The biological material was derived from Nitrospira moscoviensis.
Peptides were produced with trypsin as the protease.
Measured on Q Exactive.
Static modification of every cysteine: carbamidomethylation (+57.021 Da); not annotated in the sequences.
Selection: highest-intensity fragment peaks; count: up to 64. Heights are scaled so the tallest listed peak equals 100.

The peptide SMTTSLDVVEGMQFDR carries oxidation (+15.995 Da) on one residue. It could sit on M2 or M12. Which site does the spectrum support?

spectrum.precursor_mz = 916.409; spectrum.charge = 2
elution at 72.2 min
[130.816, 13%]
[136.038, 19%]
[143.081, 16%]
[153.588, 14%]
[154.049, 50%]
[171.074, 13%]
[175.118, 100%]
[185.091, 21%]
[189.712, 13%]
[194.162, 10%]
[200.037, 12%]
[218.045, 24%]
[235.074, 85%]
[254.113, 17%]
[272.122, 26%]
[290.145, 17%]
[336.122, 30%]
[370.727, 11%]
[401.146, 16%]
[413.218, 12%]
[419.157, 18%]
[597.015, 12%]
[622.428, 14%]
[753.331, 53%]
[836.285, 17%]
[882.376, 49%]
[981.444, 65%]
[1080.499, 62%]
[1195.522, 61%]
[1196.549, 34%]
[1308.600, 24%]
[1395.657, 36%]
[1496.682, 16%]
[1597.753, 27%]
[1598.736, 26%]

Site: M2. Peptide: SM(ox)TTSLDVVEGMQFDR. The ions b2 at 235.074, y8 at 981.444 and y9 at 1080.499 fit M2 and not M12.

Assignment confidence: 99%
Fragment assignments:
ion	m/z
y1	175.118
b2	235.074
y8	981.444
y9	1080.499
y10	1195.522
y6	753.331
y7	882.376
y12	1395.657
b3	336.122
y14	1597.753
b3-CH4SO	272.122
b4-H2O	419.157
y2	290.145
y13	1496.682
b2-CH4SO	171.074